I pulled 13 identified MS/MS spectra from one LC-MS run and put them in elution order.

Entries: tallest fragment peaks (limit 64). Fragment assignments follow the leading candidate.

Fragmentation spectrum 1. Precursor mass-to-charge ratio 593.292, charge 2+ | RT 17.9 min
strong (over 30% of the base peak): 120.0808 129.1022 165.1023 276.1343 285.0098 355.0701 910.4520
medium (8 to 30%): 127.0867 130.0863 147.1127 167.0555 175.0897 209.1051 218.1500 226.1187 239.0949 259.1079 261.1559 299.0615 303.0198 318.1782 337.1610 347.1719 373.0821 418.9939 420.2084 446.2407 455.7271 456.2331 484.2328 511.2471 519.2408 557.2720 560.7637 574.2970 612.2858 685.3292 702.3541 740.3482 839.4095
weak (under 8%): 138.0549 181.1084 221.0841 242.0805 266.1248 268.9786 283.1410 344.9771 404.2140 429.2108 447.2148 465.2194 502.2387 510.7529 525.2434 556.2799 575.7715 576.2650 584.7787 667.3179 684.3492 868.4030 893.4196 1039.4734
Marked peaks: y1 +K = 147.1127 | y2 +N = 261.1559 | y3 +G = 318.1782 | y4 +Q = 446.2407 | y5 +Q = 574.2970 | y6 +Q = 702.3541 | y7 +H = 839.4095 | y7²⁺ = 420.2084 | y8 +A = 910.4520 | y8²⁺ = 455.7271 | b2 +FQ = 276.1343 | b3 +A = 347.1719 | b4 +H = 484.2328 | b5 +Q = 612.2858 | b6 +Q = 740.3482 | b7 +Q = 868.4030 | b9 +GN = 1039.4734 | y1-H2O = 129.1022 | y1-NH3 = 130.0863 | y4-NH3 = 429.2108 | y5-NH3 = 557.2720 | y6-NH3 = 685.3292 | y8-NH3 = 893.4196 | y8-NH3²⁺ = 447.2148 | y9-NH3²⁺ = 511.2471 | b2-NH3 = 259.1079 | a4 = 456.2331 | p-NH3²⁺ = 584.7787 | int AH-CO = 181.1084 | int AH = 209.1051 | int HQ = 266.1248 | int QAH = 337.1610 | int QAHQ = 465.2194 | immonium F = 120.0808
Interpretation: FQAHQQQGNK (99%)

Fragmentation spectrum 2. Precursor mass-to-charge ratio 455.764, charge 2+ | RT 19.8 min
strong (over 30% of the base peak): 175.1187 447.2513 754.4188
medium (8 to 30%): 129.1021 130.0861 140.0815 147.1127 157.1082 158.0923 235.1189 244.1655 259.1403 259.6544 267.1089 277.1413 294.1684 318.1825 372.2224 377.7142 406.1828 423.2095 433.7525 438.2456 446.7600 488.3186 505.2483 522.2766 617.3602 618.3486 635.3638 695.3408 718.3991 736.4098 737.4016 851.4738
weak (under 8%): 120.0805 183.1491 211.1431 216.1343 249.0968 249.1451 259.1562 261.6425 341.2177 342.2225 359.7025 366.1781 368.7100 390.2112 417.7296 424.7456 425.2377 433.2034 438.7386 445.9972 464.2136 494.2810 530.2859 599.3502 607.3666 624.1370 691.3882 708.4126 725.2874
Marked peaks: y1 +R = 175.1187 | y4 +VLT = 488.3186 | y5 +E = 617.3602 | y6 +H = 754.4188 | y6²⁺ = 377.7142 | b2 +RH = 294.1684 | b3 +E = 423.2095 | b4 +V = 522.2766 | b4²⁺ = 261.6425 | b5 +L = 635.3638 | b5²⁺ = 318.1825 | b6 +T = 736.4098 | b6²⁺ = 368.7100 | y1-H2O = 157.1082 | y1-NH3 = 158.0923 | y2-NH3 = 259.1403 | y3-NH3 = 372.2224 | y5-H2O = 599.3502 | b2-NH3 = 277.1413 | b3-NH3 = 406.1828 | b4-NH3 = 505.2483 | b6-H2O = 718.3991 | b6-H2O²⁺ = 359.7025 | a4 = 494.2810 | a5 = 607.3666 | a6 = 708.4126 | p-H2O²⁺ = 446.7600 | p-NH3²⁺ = 447.2513 | int HE-H2O = 249.0968 | int HE = 267.1089 | int HEV = 366.1781
Interpretation: RHEVLTR (99%)

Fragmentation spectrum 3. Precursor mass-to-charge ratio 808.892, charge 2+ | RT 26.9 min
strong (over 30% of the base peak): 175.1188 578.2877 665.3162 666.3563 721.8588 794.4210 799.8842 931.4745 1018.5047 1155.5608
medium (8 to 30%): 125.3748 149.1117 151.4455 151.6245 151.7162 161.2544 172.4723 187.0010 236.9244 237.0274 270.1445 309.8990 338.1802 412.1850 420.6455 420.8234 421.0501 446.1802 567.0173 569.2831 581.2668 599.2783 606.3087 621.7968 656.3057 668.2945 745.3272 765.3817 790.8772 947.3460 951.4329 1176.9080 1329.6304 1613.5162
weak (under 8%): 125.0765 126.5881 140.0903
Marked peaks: y1 +R = 175.1188 | y2 +Y = 338.1802 | y5 +SQI = 666.3563 | y6 +Q = 794.4210 | y7 +H = 931.4745 | y8 +S = 1018.5047 | y9 +H = 1155.5608 | y9²⁺ = 578.2877 | y10²⁺ +S = 621.7968 | y11 +S = 1329.6304 | y11²⁺ = 665.3162 | y12²⁺ +L = 721.8588 | y13²⁺ +S = 765.3817 | b6 = 599.2783 | b8²⁺ +SH = 412.1850 | b9 +Q = 951.4329 | y9-H2O²⁺ = 569.2831 | y11-H2O²⁺ = 656.3057 | b3-H2O = 270.1445 | b6-H2O = 581.2668 | b7-H2O = 668.2945 | p-H2O²⁺ = 799.8842
Interpretation: SSLSSHSHQSQIYR (99%)

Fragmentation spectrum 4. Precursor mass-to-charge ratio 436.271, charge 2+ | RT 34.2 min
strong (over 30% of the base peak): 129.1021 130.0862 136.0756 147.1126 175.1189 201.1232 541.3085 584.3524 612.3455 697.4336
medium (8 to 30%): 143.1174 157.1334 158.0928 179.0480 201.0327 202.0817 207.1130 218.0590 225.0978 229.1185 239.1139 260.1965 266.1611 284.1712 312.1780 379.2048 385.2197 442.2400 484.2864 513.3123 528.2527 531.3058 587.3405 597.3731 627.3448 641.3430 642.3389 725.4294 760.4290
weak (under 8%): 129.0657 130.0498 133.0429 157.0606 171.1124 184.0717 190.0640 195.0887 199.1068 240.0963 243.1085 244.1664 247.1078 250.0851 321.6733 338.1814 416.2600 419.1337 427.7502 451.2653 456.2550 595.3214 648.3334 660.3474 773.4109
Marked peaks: y1 +K = 147.1126 | y2 +I = 260.1965 | b4 = 442.2400 | b5 +V = 541.3085 | b6 +A = 612.3455 | b7 +I = 725.4294 | y1-H2O = 129.1021 | y1-NH3 = 130.0862 | b6-NH3 = 595.3214 | a5 = 513.3123 | a6 = 584.3524 | a7 = 697.4336
Interpretation: RDVAVAIK (90%)

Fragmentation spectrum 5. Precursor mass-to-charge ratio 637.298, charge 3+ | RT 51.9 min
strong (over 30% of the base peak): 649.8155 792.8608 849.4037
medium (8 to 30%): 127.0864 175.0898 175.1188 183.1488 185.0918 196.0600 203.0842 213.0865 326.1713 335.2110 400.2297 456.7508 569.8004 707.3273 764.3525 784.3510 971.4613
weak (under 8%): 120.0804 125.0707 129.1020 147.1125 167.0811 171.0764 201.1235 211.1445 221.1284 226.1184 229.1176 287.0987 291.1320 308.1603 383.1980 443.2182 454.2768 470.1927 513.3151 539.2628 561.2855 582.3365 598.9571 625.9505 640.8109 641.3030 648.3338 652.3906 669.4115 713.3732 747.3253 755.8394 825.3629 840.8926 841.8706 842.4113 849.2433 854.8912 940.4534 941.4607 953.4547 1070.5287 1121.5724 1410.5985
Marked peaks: y1 +R = 175.1188 | y3 +PQ = 400.2297 | y4 +L = 513.3151 | y5 +R = 669.4115 | y5²⁺ = 335.2110 | y7²⁺ +QD = 456.7508 | y9²⁺ +PE = 569.8004 | y10²⁺ +C[+57.0215] = 649.8155 | y11²⁺ +D = 707.3273 | y12²⁺ +N = 764.3525 | y13²⁺ +G = 792.8608 | y14²⁺ +L = 849.4037 | y15³⁺ +P = 598.9571 | b2 +DP = 213.0865 | b3 +L = 326.1713 | b13²⁺ = 755.8394 | y5-NH3 = 652.3906 | y9-NH3 = 1121.5724 | y9-NH3²⁺ = 561.2855 | y10-H2O²⁺ = 640.8109 | y10-NH3²⁺ = 641.3030 | y13-NH3²⁺ = 784.3510 | y14-NH3²⁺ = 840.8926 | b3-H2O = 308.1603 | b13-NH3²⁺ = 747.3253 | a2 = 185.0918 | int PL-CO = 183.1488 | int PL = 211.1445 | int PQ = 226.1184 | int GND = 287.0987
Interpretation: DPLGNDC[+57.0215]PEQDRLPQR (99%)

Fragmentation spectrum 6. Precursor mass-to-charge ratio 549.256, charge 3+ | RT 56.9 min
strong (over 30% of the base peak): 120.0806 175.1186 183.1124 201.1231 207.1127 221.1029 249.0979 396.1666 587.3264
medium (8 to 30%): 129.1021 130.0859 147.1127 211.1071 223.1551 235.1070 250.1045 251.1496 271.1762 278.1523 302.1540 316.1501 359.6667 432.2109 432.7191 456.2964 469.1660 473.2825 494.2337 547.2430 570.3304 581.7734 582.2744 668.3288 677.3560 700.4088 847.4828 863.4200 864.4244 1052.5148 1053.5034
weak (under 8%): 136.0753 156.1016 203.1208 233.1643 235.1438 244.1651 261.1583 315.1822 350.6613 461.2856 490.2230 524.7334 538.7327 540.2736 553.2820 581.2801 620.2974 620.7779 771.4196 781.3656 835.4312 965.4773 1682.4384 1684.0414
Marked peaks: y1 +K = 147.1127 | y2 +M = 278.1523 | y4 +FQ = 553.2820 | y6 +NN = 781.3656 | b2 +HI = 251.1496 | b4 +NE = 494.2337 | b5²⁺ +H = 316.1501 | b6²⁺ +S = 359.6667 | b8²⁺ +FN = 490.2230 | b9²⁺ +N = 547.2430 | b10²⁺ +F = 620.7779 | y1-H2O = 129.1021 | y1-NH3 = 130.0859 | b6-H2O²⁺ = 350.6613 | b9-NH3²⁺ = 538.7327 | a2 = 223.1551 | immonium F = 120.0806
Interpretation: HINEHSFNNFQMK (99%)

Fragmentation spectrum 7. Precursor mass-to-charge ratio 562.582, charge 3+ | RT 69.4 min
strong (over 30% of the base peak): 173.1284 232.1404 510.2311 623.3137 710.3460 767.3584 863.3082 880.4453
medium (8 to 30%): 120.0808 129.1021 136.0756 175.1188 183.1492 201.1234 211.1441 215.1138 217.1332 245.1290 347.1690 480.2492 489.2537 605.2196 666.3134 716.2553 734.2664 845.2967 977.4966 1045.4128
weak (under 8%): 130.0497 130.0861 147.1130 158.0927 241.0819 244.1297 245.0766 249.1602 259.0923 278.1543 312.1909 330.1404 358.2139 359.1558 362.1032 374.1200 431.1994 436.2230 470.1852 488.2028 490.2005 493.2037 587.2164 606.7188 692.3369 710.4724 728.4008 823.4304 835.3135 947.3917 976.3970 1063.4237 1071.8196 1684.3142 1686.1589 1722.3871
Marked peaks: y1 +R = 175.1188 | y2 +G = 232.1404 | y3 +D = 347.1690 | y4 +Y = 510.2311 | y5 +I = 623.3137 | y6 +S = 710.3460 | y7 +I = 823.4304 | b2 +KD = 244.1297 | b3 +D = 359.1558 | b4 +M = 490.2005 | b5 +D = 605.2196 | b6 +E = 734.2664 | b7 +E = 863.3082 | b8 +I = 976.3970 | b9 +S = 1063.4237 | y1-NH3 = 158.0927 | y2-NH3 = 215.1138 | y3-NH3 = 330.1404 | y4-NH3 = 493.2037 | y6-H2O = 692.3369 | b5-H2O = 587.2164 | b6-H2O = 716.2553 | b7-H2O = 845.2967 | b9-H2O = 1045.4128 | a7 = 835.3135 | int IS-CO = 173.1284 | int IS = 201.1234 | int EE-H2O = 241.0819 | int DE = 245.0766 | int EE = 259.0923 | int DDM = 362.1032 | int DEE = 374.1200 | immonium Y = 136.0756
Interpretation: KDDMDEEISIYDGR (99%)

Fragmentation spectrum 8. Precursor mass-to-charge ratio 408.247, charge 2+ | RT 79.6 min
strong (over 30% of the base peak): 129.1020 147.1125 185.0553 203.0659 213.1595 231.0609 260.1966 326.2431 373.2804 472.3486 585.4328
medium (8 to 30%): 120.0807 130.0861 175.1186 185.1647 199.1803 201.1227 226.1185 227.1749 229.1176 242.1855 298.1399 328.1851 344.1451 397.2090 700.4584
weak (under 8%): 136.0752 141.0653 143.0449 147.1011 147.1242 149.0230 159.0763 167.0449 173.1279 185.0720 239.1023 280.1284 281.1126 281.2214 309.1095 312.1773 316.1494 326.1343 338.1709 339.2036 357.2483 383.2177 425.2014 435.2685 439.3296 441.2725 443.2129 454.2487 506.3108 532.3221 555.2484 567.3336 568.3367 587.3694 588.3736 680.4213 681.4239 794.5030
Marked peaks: y1 +K = 147.1125 | y2 +L = 260.1966 | y3 +L = 373.2804 | y4 +V = 472.3486 | y5 +L = 585.4328 | y6 +D = 700.4584 | b2 +DD = 231.0609 | b3 +L = 344.1451 | b4 +V = 443.2129 | y1-H2O = 129.1020 | y1-NH3 = 130.0861 | y2-H2O = 242.1855 | b3-H2O = 326.1343 | b4-H2O = 425.2014 | a2 = 203.0659 | a3 = 316.1494 | int LV-CO = 185.1647 | int LL-CO = 199.1803 | int DL-CO = 201.1227 | int LV = 213.1595 | int LL = 227.1749 | int DL = 229.1176 | int LVL = 326.2431 | int DLV = 328.1851 | int LVLL = 439.3296 | int DLVL = 441.2725
Interpretation: DDLVLLK (99%)

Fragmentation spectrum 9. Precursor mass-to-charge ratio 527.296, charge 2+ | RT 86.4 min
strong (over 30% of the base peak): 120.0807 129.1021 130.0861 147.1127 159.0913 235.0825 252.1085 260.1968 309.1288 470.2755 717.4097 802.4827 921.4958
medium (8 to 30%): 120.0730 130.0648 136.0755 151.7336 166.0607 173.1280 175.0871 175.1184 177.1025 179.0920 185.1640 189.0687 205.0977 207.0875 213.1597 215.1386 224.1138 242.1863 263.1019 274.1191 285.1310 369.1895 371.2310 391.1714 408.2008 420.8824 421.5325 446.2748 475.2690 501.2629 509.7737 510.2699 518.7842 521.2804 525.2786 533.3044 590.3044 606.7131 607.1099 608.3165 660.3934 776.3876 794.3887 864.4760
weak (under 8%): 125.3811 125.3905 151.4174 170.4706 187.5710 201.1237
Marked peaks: y1 +K = 147.1127 | y2 +L = 260.1968 | y3 +W = 446.2748 | y4 +S = 533.3044 | y7 +GVL = 802.4827 | y8²⁺ +H = 470.2755 | b2 +NH = 252.1085 | b3 +G = 309.1288 | b4 +V = 408.2008 | b5 +L = 521.2804 | b6 +S = 608.3165 | b7 +W = 794.3887 | y1-H2O = 129.1021 | y1-NH3 = 130.0861 | y2-H2O = 242.1863 | b2-NH3 = 235.0825 | b4-NH3 = 391.1714 | b6-H2O = 590.3044 | b7-H2O = 776.3876 | a2 = 224.1138 | p-NH3²⁺ = 518.7842 | int LS-CO = 173.1280 | int VL-CO = 185.1640 | int LS = 201.1237 | int VL = 213.1597 | int SW = 274.1191 | immonium W = 159.0913
Interpretation: NHGVLSWLK (99%)

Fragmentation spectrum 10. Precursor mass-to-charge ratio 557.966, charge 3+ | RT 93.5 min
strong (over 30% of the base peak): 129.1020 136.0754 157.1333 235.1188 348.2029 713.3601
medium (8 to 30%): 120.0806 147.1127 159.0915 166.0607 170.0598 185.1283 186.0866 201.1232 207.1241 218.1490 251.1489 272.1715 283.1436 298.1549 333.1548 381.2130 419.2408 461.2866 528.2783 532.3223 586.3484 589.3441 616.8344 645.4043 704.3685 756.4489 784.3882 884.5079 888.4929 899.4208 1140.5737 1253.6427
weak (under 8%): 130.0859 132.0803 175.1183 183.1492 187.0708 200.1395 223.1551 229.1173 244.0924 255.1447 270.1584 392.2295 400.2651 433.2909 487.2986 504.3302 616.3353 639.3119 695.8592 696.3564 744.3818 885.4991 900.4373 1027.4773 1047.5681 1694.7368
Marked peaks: y1 +K = 147.1127 | y2 +A = 218.1490 | y3 +Y = 381.2130 | y4 +F = 528.2783 | y6 +GQ = 713.3601 | y7 +A = 784.3882 | y8 +D = 899.4208 | y9 +Q = 1027.4773 | y10 +I = 1140.5737 | y11 +L = 1253.6427 | y12²⁺ +H = 695.8592 | y13²⁺ +P = 744.3818 | b2 +AL = 185.1283 | b4 +PH = 419.2408 | b5 +L = 532.3223 | b6 +I = 645.4043 | b8 +QD = 888.4929 | y1-H2O = 129.1020 | y1-NH3 = 130.0859 | y2-H2O = 200.1395 | y2-NH3 = 201.1232 | y5-NH3 = 639.3119 | b7-NH3 = 756.4489 | a2 = 157.1333 | a5 = 504.3302 | int GQ = 186.0866 | int DA = 187.0708 | int PH-CO = 207.1241 | int HL-CO = 223.1551 | int PH = 235.1188 | int QD = 244.0924 | int HL = 251.1489 | int GQF = 333.1548 | int LPH = 348.2029 | int LPHL = 461.2866 | int PHLIQ = 589.3441 | int PHLIQD = 704.3685 | immonium F = 120.0806 | immonium Y = 136.0754 | y12²⁺ M+1 = 696.3564
Interpretation: ALPHLIQDAGQFYAK (99%)
Further peaks fit a co-eluting peptide: WKPPM[+15.9949]IDNPSYQGIWKPR, 4+, precursor 558.04. Ions: y1 = 175.1183 | y2 = 272.1715 | y3 = 400.2651 | y4 = 586.3484 | y7 = 884.5079 | y8 = 1047.5681

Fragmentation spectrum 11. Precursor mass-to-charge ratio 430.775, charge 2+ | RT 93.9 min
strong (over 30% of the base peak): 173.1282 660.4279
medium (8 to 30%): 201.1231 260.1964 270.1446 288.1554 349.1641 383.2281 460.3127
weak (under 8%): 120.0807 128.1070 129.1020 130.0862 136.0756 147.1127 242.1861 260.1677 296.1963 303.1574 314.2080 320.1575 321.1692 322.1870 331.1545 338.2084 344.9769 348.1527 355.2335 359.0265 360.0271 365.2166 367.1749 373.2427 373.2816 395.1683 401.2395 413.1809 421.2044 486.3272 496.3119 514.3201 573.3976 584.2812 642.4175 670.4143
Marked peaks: y1 +K = 147.1127 | y2 +L = 260.1964 | y3 +I = 373.2816 | y4 +S = 460.3127 | y5 +L = 573.3976 | y6 +S = 660.4279 | b2 +SL = 201.1231 | b3 +S = 288.1554 | b4 +L = 401.2395 | y1-H2O = 129.1020 | y1-NH3 = 130.0862 | y2-H2O = 242.1861 | y6-H2O = 642.4175 | b3-H2O = 270.1446 | b4-H2O = 383.2281 | a2 = 173.1282 | a4 = 373.2427 | int LSL-H2O = 296.1963 | int LSL = 314.2080
Interpretation: SLSLSILK (99%)

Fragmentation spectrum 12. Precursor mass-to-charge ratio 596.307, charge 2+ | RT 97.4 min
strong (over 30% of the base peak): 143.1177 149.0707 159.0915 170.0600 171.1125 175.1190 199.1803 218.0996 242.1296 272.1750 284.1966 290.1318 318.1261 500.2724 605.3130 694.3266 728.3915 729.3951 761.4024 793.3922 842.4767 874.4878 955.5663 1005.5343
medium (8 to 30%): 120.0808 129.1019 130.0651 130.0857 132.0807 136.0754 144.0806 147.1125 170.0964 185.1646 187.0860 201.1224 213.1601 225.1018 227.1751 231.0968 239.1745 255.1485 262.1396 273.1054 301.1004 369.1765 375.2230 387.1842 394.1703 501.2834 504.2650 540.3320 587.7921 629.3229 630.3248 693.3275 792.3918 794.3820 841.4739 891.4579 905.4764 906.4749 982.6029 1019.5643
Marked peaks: y1 +K = 147.1125 | y2 +D = 262.1396 | y3 +I = 375.2230 | y4 +E = 504.2650 | y5 +T = 605.3130 | y7 +GV = 761.4024 | y8 +I = 874.4878 | y9 +M = 1005.5343 | b2 +WM = 318.1261 | y1-H2O = 129.1019 | y1-NH3 = 130.0857 | a2 = 290.1318 | p-NH3²⁺ = 587.7921 | int GVTE = 387.1842 | immonium W = 159.0915
Interpretation: WMIGVTEIDK (99%)

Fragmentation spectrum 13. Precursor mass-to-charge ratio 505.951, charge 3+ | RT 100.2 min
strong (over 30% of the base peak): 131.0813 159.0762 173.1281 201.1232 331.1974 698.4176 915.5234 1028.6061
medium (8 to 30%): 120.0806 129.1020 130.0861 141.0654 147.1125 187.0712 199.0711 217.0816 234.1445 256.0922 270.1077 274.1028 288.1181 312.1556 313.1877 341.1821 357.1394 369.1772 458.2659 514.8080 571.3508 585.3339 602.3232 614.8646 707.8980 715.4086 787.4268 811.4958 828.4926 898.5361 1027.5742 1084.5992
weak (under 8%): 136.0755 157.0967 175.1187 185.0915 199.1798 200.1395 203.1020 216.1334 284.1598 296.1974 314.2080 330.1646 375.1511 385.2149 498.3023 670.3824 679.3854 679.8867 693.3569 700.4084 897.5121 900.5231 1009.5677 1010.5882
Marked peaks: y1 +K = 147.1125 | y2 +S = 234.1445 | y3 +P = 331.1974 | y5 +RD = 602.3232 | y6 +L = 715.4086 | y7 +L = 828.4926 | y8 +S = 915.5234 | y8²⁺ = 458.2659 | y9 +L = 1028.6061 | y9²⁺ = 514.8080 | y10²⁺ +I = 571.3508 | y11²⁺ +S = 614.8646 | y12²⁺ +E = 679.3854 | y13²⁺ +G = 707.8980 | b2 +TG = 159.0762 | b3 +E = 288.1181 | b4 +S = 375.1511 | y1-H2O = 129.1020 | y1-NH3 = 130.0861 | y2-H2O = 216.1334 | y3-H2O = 313.1877 | y3-H2O²⁺ = 157.0967 | y8-H2O = 897.5121 | y9-H2O = 1010.5882 | y12-H2O²⁺ = 670.3824 | b2-H2O = 141.0654 | b3-H2O = 270.1077 | b4-H2O = 357.1394 | a2 = 131.0813 | int SI-CO = 173.1281 | int PS = 185.0915 | int GE = 187.0712 | int ES-H2O = 199.0711 | int SI = 201.1232 | int ES = 217.0816 | int GES-H2O = 256.0922 | int GES = 274.1028 | int SIL-H2O = 296.1974 | int ESI-H2O = 312.1556 | int SIL = 314.2080 | int ESI = 330.1646 | int LLRD = 498.3023 | y12²⁺ M+1 = 679.8867
Interpretation: TGESILSLLRDPSK (99%)

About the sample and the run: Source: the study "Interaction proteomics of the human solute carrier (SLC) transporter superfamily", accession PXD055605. This sample is of Homo sapiens origin. Affinity purification–mass spectrometry map of protein interactors for about 400 human solute carrier transporters, each expressed as a doxycycline-inducible strep-HA-tagged bait in HEK 293 cells. This subset holds two biological replicate pulldowns of a single bait, SLC15A3. The sample: strain: HEK 293 Jump In T-REx; material: cells; genotype: overexpression of strep-HA-tagged SLC15A3; treatment: doxycycline induction; dose: 1 µg/mL doxycycline; time: 24 h induction; medium: high-glucose DMEM with 10% FBS; extract: StrepTactin affinity purification. The digest was prepared with trypsin. Mass spectrometer Q Exactive, fragmentation HCD.